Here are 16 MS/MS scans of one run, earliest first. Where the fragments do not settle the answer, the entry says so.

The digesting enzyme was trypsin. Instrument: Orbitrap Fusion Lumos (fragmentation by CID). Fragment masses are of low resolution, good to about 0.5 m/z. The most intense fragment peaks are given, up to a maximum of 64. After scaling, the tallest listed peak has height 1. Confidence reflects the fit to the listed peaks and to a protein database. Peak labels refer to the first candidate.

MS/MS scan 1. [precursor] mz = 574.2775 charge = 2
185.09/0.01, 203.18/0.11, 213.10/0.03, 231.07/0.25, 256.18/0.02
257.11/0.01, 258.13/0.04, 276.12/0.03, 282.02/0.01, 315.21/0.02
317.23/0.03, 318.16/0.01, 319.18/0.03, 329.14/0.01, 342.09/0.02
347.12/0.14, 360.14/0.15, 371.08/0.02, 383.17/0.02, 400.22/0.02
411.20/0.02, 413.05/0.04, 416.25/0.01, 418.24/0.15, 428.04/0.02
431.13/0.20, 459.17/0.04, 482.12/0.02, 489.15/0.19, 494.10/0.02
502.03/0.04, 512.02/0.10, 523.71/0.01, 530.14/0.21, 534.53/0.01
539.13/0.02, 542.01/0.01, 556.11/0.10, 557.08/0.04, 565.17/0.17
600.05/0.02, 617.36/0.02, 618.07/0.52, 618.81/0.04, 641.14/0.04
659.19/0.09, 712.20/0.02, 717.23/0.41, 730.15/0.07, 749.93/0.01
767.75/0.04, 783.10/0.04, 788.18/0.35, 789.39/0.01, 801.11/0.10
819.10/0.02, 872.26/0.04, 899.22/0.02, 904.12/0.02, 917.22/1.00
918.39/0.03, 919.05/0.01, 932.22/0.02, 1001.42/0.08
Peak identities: 276.12 y2 +EK, 347.12 y3 +A, 418.24 y4 +A, 489.15 y5 +A, 618.07 y6 +E, 717.23 y7 +V, 788.18 y8 +A, 917.22 y9 +E, 459.17 y9(2+), 231.07 b2 +TE, 360.14 b3 +E, 431.13 b4 +A, 530.14 b5 +V, 659.19 b6 +E, 730.15 b7 +A, 801.11 b8 +A, 872.26 b9 +A, 1001.42 b10 +E, 258.13 y2-H2O, 899.22 y9-H2O, 213.10 b2-H2O, 342.09 b3-H2O, 413.05 b4-H2O, 512.02 b5-H2O, 641.14 b6-H2O, 712.20 b7-H2O, 783.10 b8-H2O, 203.18 a2, 565.17 prec-H2O(2+), 918.39 y9 M+1
Call: TEEAVEAAAEK, 99%
Order not shown by the fragments: T1-E2

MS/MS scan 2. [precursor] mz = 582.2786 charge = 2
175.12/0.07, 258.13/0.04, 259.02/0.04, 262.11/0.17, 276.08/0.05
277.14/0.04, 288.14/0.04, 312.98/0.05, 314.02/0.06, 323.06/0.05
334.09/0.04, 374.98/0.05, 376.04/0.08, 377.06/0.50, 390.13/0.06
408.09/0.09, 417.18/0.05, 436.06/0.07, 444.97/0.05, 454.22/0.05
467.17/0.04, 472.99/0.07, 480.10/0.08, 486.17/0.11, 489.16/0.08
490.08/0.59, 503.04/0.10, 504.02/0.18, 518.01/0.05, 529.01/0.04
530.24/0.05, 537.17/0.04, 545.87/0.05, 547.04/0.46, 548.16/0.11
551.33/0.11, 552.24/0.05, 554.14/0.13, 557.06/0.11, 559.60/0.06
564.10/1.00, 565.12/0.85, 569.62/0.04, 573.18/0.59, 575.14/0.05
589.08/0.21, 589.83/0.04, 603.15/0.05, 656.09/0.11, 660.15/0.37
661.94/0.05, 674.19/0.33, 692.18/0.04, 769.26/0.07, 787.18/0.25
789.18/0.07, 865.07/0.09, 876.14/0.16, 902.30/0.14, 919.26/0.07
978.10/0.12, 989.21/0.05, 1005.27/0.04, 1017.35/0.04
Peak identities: 175.12 y1 +R, 262.11 y2 +S, 377.06 y3 +D, 490.08 y4 +I, 589.08 y5 +V, 660.15 y6 +A, 789.18 y7 +E, 876.14 y8 +S, 1005.27 y9 +E, 503.04 y9(2+), 554.14 y10(2+) +T, 288.14 b3 +GTE, 374.98 b4 +S, 504.02 b5 +E, 575.14 b6 +A, 674.19 b7 +V, 787.18 b8 +I, 902.30 b9 +D, 989.21 b10 +S, 472.99 y4-NH3, 486.17 b5-H2O, 557.06 b6-H2O, 656.09 b7-H2O, 769.26 b8-H2O, 573.18 prec-H2O(2+)
Call: GTESEAVIDSR, 99%
Order not shown by the fragments: none

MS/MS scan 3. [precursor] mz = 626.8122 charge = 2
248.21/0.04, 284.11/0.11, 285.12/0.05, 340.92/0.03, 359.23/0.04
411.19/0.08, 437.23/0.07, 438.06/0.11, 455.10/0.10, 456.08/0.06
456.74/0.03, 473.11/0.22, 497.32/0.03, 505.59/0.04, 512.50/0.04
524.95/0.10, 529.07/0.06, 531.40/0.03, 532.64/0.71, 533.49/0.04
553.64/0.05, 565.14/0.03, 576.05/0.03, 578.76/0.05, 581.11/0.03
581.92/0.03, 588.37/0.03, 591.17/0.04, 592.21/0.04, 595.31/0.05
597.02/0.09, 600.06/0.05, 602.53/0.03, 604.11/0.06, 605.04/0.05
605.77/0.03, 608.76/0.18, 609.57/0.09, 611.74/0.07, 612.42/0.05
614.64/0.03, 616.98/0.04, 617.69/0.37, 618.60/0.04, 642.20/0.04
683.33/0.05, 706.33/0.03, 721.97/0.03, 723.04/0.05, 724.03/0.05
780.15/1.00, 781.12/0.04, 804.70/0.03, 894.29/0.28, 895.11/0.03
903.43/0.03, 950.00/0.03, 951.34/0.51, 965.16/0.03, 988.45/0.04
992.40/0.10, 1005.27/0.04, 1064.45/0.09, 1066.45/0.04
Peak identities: 411.19 y3 +YTK, 780.15 y7, 894.29 y8 +N, 951.34 y9 +G, 1064.45 y10 +I, 532.64 y10(2+), 473.11 b5, 1005.27 b10, 284.11 b3-H2O, 455.10 b5-H2O, 617.69 prec-H2O(2+), 781.12 y7 M+1, 895.11 y8 M+1
Call: STIGNPASNYTK, 99%
Order not shown by the fragments: S1-T2, P6-N9, T11-K12

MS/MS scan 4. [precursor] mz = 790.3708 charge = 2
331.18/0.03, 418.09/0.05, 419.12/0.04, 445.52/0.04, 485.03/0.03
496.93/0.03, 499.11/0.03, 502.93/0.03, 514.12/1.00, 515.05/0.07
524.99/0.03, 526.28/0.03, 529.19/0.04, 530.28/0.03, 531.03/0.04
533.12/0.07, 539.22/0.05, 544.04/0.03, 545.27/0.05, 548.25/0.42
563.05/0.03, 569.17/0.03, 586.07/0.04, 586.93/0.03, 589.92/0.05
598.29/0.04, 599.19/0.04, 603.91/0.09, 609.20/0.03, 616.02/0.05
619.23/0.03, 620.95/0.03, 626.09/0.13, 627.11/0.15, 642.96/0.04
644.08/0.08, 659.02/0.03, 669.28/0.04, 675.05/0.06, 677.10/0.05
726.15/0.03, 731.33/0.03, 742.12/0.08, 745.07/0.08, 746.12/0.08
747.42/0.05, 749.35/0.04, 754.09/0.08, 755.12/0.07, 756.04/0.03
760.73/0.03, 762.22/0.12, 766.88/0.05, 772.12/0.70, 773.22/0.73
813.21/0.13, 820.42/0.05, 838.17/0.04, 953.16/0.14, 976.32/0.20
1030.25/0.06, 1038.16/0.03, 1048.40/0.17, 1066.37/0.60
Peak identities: 514.12 y4, 627.11 y5 +I, 742.12 y6 +D, 813.21 y7 +A, 976.32 y8 +Y, 533.12 b5, 603.91 b6 +A, 838.17 b8 +YA, 953.16 b9 +D, 1066.37 b10 +I, 609.20 y5-H2O, 586.07 b6-H2O, 1048.40 b10-H2O, 418.09 a4
Call: TSEQSAYADIPQNR, 90%
Order not shown by the fragments: T1-S5, P11-R14

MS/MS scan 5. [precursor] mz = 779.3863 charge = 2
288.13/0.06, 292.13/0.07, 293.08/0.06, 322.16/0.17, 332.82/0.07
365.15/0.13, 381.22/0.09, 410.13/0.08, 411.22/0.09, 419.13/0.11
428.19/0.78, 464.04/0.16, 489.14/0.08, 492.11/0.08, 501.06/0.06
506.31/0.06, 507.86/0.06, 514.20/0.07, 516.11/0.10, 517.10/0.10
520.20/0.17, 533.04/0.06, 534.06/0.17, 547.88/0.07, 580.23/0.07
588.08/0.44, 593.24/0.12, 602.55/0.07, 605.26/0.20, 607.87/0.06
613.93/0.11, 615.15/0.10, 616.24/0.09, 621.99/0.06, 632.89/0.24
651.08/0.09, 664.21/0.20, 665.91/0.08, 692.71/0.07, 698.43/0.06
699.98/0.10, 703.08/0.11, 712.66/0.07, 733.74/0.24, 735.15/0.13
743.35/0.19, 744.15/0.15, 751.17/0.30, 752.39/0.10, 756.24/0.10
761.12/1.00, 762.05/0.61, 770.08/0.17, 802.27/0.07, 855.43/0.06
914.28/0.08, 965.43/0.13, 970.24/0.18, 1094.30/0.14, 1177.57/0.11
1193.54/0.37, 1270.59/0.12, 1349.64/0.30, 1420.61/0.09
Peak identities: 288.13 y2 +IR, 588.08 y5 +GNE, 802.27 y7 +VD, 965.43 y8 +Y, 547.88 y9(2+) +E, 1193.54 y10 +V, 1349.64 y12 +GV, 1420.61 y13 +A, 365.15 b4, 593.24 b6 +VE, 756.24 b7 +Y, 855.43 b8 +V, 428.19 b8(2+), 1270.59 b12
Call: HAGVVEYVDGNEIR, 99%
Order not shown by the fragments: G3-V4, G10-E12, I13-R14

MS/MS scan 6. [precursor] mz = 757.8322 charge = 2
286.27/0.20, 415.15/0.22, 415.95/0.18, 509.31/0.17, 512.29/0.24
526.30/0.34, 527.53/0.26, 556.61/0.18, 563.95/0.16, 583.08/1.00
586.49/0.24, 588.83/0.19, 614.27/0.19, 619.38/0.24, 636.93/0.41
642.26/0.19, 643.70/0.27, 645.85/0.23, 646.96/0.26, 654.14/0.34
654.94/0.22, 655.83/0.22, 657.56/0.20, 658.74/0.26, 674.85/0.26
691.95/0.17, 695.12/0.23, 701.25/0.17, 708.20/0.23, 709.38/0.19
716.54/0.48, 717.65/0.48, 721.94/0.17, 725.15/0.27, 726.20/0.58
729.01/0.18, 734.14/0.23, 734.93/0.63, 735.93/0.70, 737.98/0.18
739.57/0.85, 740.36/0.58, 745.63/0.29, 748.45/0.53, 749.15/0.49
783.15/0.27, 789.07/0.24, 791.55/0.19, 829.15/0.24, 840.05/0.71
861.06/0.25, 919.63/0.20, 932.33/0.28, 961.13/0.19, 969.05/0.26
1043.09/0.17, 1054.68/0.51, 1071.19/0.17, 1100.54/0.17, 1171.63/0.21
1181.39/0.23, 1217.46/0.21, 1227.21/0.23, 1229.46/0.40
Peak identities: 526.30 y4, 583.08 y5 +G, 654.14 y6 +A, 783.15 y7 +E, 840.05 y8 +G, 969.05 y9 +E, 1229.46 y11 +EM, 708.20 y12(2+) +W, 415.15 b3 +VWE, 674.85 b5 +ME, 861.06 b7 +GE, 932.33 b8 +A, 646.96 a5, 748.45 prec-H2O(2+)
Call: VWEMEGEAGTSYR, 99%
Order not shown by the fragments: T10-R13

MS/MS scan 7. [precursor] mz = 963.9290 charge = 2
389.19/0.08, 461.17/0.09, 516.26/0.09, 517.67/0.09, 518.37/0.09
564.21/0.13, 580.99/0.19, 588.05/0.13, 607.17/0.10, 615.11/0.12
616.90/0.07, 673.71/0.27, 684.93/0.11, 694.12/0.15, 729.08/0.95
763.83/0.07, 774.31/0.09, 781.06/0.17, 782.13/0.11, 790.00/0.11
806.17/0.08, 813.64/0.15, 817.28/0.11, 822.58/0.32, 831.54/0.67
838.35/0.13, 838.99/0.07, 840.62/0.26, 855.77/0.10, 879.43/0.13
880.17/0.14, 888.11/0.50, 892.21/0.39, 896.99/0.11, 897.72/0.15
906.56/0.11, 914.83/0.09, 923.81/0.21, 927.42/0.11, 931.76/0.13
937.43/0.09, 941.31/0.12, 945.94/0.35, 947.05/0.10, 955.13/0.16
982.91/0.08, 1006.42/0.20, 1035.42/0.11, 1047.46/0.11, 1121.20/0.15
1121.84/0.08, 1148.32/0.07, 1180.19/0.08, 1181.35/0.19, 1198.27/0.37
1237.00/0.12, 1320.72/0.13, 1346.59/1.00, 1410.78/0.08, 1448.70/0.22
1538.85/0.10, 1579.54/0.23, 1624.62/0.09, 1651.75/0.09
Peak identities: 389.19 y3 +LEK, 729.08 y6 +PDQ, 892.21 y7 +Y, 1006.42 y8 +N, 1121.20 y9 +D, 1346.59 y11 +PQ, 673.71 y11(2+), 580.99 b5, 806.17 b7 +PQ, 1198.27 b10 +DNY, 615.11 y5-NH3, 564.21 b5-NH3, 1180.19 b10-H2O, 1181.35 b10-NH3
Call: FFDGNPQDNYPDQLEK, 99%
Order not shown by the fragments: F1-N5, P6-Q7, P11-Q13, L14-K16

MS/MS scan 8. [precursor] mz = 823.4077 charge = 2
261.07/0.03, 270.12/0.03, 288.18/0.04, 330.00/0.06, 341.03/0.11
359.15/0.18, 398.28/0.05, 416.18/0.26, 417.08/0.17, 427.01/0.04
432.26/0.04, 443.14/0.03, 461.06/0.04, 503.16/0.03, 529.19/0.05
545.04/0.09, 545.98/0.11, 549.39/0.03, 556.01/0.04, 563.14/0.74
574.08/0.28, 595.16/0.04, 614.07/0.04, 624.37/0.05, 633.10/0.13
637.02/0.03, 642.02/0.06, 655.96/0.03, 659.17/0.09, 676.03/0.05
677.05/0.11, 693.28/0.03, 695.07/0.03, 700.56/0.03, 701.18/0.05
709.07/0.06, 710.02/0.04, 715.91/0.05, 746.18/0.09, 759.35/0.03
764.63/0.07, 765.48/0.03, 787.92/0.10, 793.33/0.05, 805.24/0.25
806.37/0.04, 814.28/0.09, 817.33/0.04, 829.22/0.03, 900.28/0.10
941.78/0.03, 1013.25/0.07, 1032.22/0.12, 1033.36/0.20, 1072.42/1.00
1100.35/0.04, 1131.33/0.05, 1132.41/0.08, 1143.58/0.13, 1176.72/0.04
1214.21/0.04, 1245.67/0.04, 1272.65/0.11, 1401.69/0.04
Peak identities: 288.18 y2 +LR, 633.10 y5 +SEE, 746.18 y6 +L, 817.33 y7 +A, 1072.42 y10 +PSA, 1143.58 y11 +A, 1272.65 y12 +E, 1401.69 y13 +E, 701.18 y13(2+), 503.16 b4, 574.08 b5 +A, 829.22 b8 +PSA, 900.28 b9 +A, 1013.25 b10 +L, 1100.35 b11 +S, 270.12 y2-H2O, 529.19 y4-NH3, 563.14 y11-H2O(2+), 556.01 b5-H2O, 545.98 y4 or a5, 814.28 prec-H2O(2+)
Call: MIEEAPSAALSEELR, 99%
Order not shown by the fragments: M1-I2, P6-A8, L14-R15

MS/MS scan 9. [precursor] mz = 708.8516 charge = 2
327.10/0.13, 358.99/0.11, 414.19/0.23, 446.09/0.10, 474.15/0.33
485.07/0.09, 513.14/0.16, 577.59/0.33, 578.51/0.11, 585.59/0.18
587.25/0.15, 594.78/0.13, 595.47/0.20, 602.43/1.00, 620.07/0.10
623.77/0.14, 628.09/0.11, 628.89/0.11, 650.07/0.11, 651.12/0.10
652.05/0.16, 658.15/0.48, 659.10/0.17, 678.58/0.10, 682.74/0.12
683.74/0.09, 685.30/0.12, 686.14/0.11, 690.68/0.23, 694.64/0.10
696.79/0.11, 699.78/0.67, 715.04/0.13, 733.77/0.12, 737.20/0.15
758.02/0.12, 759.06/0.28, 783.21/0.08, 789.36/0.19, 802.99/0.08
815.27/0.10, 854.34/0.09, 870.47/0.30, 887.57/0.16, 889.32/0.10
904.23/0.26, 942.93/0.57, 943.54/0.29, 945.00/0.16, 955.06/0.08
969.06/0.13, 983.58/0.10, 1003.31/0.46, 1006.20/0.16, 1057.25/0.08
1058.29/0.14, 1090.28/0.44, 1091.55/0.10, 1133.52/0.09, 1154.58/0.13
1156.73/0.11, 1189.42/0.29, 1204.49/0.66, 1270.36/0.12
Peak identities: 358.99 y3 +SPR, 602.43 y5 +QD, 1090.28 y8 +FC[Nethylmaleimide]I, 1204.49 y9 +N, 327.10 b3 +VLN, 815.27 b6 +FC[Nethylmaleimide]I, 1058.29 b8 +QD, 685.30 b5-NH3, 474.15 y4 or b4, 943.54 b7 or y7, 699.78 prec-H2O(2+)
Call: VLNFC[Nethylmaleimide]IQDSPR, 99%
Order not shown by the fragments: V1-L2, F4-I6, Q7-D8, S9-R11

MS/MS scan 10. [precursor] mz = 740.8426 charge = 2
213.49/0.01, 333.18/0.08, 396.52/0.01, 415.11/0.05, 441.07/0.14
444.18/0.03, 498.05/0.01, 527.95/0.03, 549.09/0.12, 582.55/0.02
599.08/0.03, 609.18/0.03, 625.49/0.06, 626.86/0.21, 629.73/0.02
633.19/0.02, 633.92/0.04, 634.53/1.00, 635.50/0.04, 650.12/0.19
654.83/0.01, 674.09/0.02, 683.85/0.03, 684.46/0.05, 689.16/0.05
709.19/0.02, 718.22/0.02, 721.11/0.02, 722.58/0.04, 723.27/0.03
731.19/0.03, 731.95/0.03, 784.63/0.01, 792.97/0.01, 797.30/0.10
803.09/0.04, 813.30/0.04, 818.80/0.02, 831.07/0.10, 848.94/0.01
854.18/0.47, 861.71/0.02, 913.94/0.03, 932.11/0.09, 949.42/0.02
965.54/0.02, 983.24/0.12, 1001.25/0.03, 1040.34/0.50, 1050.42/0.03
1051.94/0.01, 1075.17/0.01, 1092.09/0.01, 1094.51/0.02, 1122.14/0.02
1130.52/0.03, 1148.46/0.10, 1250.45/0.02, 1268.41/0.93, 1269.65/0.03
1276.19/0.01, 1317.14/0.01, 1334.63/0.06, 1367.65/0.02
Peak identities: 333.18 y2 +WK, 549.09 y4 +SE, 650.12 y5 +T, 797.30 y6 +F, 854.18 y7 +G, 983.24 y8 +E, 1040.34 y9 +G, 1268.41 y10 +C[Nethylmaleimide], 634.53 y10(2+), 1367.65 y11 +V, 441.07 b3 +LVC[Nethylmaleimide], 626.86 b5 +GE, 831.07 b7 +GF, 932.11 b8 +T, 1148.46 b10 +SE, 1334.63 b11 +W, 444.18 y3-H2O, 1250.45 y10-H2O, 609.18 b5-H2O, 813.30 b7-H2O, 1001.25 b9-H2O, 1130.52 b10-H2O, 599.08 a5
Call: LVC[Nethylmaleimide]GEGFTSEWK, 99%
Order not shown by the fragments: S9-E10

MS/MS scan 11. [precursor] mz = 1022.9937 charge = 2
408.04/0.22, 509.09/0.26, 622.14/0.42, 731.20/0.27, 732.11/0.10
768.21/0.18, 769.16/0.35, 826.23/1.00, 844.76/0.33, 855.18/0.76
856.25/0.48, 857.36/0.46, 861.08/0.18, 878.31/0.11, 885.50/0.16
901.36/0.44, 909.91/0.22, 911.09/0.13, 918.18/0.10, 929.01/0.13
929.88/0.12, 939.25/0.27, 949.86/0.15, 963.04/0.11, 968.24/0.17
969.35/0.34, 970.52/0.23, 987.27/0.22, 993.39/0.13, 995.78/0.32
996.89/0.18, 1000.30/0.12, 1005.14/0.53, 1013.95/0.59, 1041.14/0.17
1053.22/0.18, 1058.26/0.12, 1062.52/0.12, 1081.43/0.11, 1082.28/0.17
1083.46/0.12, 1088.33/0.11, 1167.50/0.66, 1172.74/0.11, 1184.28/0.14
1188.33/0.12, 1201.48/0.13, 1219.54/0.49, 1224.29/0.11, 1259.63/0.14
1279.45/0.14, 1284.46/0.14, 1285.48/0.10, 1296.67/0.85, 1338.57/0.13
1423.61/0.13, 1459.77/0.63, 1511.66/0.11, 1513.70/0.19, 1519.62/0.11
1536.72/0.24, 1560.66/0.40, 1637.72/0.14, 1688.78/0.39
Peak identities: 408.04 y4, 509.09 y5 +T, 622.14 y6 +L, 769.16 y7 +F, 826.23 y8 +G, 939.25 y9 +L, 1053.22 y10 +N, 1167.50 y11 +N, 1296.67 y12 +E, 1459.77 y13 +Y, 1560.66 y14 +T, 1688.78 y15 +Q, 844.76 y15(2+), 901.36 y16(2+) +L, 878.31 b7, 1219.54 b10 +NNL, 1423.61 b12 +GF, 1536.72 b13 +L, 1637.72 b14 +T, 1279.45 y12-NH3, 731.20 b6-H2O, 861.08 b7-NH3, 1088.33 b9-H2O, 1201.48 b10-H2O, 1519.62 b13-NH3, 1013.95 prec-H2O(2+)
Call: NELQTYENNLGFLTSSSK, 50%; or NEIQTYENNLGFLTSSSK, 50%
I/L variants: identical fragment masses.

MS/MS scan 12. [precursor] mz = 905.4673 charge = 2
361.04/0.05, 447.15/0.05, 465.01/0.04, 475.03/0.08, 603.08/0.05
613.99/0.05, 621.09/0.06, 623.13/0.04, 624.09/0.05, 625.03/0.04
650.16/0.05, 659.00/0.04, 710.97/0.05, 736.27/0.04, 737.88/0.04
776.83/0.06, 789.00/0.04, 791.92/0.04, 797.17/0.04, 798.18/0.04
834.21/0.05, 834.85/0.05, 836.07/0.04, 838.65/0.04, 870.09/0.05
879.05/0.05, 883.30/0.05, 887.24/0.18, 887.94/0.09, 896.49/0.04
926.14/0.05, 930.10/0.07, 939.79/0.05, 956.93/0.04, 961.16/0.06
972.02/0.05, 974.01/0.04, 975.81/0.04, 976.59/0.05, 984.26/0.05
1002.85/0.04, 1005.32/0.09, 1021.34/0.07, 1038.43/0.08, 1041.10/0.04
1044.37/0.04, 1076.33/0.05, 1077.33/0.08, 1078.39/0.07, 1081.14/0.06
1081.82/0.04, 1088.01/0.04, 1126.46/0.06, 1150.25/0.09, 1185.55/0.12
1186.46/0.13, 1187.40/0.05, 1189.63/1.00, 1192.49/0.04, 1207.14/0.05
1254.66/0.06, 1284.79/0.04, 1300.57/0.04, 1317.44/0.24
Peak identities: 361.04 y3 +VDK, 623.13 y5 +YV, 736.27 y6 +I, 1189.63 y10, 1317.44 y11 +Q, 621.09 b5, 961.16 b8 +PDQ, 1300.57 y11-NH3, 475.03 b4-H2O, 603.08 b5-H2O, 465.01 a4
Call: ESLYQPDQIIYVVDK, 98%
Order not shown by the fragments: E1-Y4, P6-Q8, Y11-V12, V13-K15

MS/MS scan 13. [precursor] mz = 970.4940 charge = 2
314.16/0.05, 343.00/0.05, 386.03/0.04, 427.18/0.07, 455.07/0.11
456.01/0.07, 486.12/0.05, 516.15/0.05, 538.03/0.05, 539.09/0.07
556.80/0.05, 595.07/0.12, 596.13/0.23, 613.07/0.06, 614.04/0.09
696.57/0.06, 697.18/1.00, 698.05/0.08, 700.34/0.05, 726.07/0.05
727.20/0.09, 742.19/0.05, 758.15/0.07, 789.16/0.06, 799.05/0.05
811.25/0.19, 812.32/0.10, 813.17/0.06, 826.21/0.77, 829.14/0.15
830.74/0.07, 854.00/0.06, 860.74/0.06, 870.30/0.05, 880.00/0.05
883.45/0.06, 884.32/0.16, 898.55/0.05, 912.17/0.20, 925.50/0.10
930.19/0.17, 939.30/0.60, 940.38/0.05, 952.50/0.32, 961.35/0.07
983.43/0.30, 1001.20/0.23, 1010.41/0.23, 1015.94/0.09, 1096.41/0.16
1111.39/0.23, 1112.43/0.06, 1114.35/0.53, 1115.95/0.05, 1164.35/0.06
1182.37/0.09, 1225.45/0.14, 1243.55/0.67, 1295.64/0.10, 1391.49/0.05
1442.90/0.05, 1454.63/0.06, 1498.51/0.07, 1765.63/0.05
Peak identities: 486.12 y4, 697.18 y6 +PN, 826.21 y7 +E, 939.30 y8 +I, 1010.41 y9 +A, 1111.39 y10 +T, 1182.37 y11 +A, 1295.64 y12 +L, 870.30 y16(2+), 758.15 b7, 829.14 b8 +A, 930.19 b9 +T, 1001.20 b10 +A, 1114.35 b11 +I, 1243.55 b12 +E, 1454.63 b14 +PN, 1765.63 b17 +PDV, 1164.35 y11-H2O, 811.25 b8-H2O, 912.17 b9-H2O, 983.43 b10-H2O, 1096.41 b11-H2O, 1225.45 b12-H2O, 961.35 prec-H2O(2+), 698.05 y6 M+1, 812.32 b8-H2O M+1, 940.38 y8 M+1, 1112.43 y10 M+1
Call: EADMVVLATAIEPNPDVR, 99%
Order not shown by the fragments: E1-A2, D3-V6, P13-N14, P15-V17

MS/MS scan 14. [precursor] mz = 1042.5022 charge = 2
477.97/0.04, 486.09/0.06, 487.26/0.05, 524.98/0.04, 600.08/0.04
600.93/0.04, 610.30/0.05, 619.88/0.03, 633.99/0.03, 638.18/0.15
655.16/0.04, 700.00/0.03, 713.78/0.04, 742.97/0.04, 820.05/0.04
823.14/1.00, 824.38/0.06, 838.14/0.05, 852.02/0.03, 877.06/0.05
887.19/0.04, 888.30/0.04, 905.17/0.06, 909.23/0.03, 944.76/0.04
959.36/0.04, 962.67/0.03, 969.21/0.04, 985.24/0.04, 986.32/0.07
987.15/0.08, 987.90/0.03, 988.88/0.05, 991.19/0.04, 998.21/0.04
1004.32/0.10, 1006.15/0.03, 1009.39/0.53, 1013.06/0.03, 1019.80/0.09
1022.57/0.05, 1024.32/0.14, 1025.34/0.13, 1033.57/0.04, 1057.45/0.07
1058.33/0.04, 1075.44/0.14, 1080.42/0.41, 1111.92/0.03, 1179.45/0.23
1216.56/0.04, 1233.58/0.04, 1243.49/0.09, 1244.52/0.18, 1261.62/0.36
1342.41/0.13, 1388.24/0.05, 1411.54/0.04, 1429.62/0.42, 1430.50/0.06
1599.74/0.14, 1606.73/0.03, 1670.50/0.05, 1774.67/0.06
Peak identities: 477.97 y4, 823.14 y7 +PTF, 1009.39 y8 +W, 1080.42 y9 +A, 1179.45 y10 +V, 1342.41 y11 +Y, 1429.62 y12 +S, 1599.74 y14 +GI, 655.16 b7, 905.17 b9 +SY, 1004.32 b10 +V, 1075.44 b11 +A, 1261.62 b12 +W, 1606.73 b15 +PTF, 1411.54 y12-H2O, 638.18 b7-NH3, 887.19 b9-H2O, 888.30 b9-NH3, 1057.45 b11-H2O, 1243.49 b12-H2O, 1244.52 b12-NH3, 1233.58 a12, 1033.57 prec-H2O(2+), 1430.50 y12 M+1
Call: LGNEAGISYVAWPTFDESK, 99%
Order not shown by the fragments: L1-A5, G6-I7, P13-F15, D16-K19

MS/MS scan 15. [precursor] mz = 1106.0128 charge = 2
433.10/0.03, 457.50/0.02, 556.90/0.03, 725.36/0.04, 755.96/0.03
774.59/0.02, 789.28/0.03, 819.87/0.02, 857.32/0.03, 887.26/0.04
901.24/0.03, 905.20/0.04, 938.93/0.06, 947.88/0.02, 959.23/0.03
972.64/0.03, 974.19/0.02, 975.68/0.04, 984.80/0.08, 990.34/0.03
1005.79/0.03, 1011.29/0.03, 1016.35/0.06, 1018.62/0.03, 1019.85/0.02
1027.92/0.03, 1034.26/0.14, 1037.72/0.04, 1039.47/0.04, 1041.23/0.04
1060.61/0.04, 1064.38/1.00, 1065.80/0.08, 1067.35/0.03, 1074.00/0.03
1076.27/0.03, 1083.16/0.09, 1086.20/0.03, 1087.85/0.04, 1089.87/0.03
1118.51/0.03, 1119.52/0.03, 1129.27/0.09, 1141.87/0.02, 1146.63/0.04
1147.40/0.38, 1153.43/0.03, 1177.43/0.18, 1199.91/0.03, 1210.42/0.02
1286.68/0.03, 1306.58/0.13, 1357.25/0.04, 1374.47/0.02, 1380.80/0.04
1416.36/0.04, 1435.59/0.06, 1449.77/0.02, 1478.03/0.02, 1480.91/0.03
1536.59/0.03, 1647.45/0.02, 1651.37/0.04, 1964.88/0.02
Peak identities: 725.36 y6, 1064.38 y9 +PLE, 1177.43 y10 +I, 1306.58 y11 +E, 1435.59 y12 +E, 1536.59 y13 +T, 984.80 y16(2+) +WMD, 905.20 b7, 1034.26 b8 +E, 1147.40 b9 +I, 887.26 b7-H2O, 1016.35 b8-H2O, 1129.27 b9-H2O
Call: IEWMDTEEIPLEQESSFK, 99%
Order not shown by the fragments: I1-E2, W3-D5, P10-E12, Q13-K18

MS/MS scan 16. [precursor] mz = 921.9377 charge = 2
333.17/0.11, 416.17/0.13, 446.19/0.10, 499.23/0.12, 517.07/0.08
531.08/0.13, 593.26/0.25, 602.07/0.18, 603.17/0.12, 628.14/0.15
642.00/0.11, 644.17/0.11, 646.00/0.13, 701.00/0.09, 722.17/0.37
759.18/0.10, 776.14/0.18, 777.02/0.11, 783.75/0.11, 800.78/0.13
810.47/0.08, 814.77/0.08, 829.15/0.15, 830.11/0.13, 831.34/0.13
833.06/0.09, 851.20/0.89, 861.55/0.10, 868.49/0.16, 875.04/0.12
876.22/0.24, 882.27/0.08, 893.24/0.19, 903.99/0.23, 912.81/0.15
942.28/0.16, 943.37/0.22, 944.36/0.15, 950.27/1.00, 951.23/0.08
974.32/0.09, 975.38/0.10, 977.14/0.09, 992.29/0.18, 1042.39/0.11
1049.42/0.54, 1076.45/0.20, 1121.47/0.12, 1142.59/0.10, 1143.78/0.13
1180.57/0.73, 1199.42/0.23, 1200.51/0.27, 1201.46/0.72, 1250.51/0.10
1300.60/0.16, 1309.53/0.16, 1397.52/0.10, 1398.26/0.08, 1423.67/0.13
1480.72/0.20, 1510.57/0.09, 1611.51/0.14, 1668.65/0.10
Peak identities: 333.17 y3 +TGR, 446.19 y4 +L, 593.26 y5 +F, 722.17 y6 +E, 851.20 y7 +E, 950.27 y8 +V, 1049.42 y9 +V, 1180.57 y10 +M, 1309.53 y11 +E, 1423.67 y12 +N, 1480.72 y13 +G, 893.24 b9, 992.29 b10 +V, 1121.47 b11 +E, 1250.51 b12 +E, 1397.52 b13 +F, 1510.57 b14 +L, 1611.51 b15 +T, 1668.65 b16 +G, 517.07 b6-NH3, 646.00 b7-NH3, 876.22 b9-NH3, 974.32 b10-H2O, 975.38 b10-NH3, 776.14 b8-H2O or y14(2+), 912.81 prec-H2O(2+), 951.23 y8 M+1
Call: FGSAGNEMVVEEFLTGR, 99%
Order not shown by the fragments: F1-A4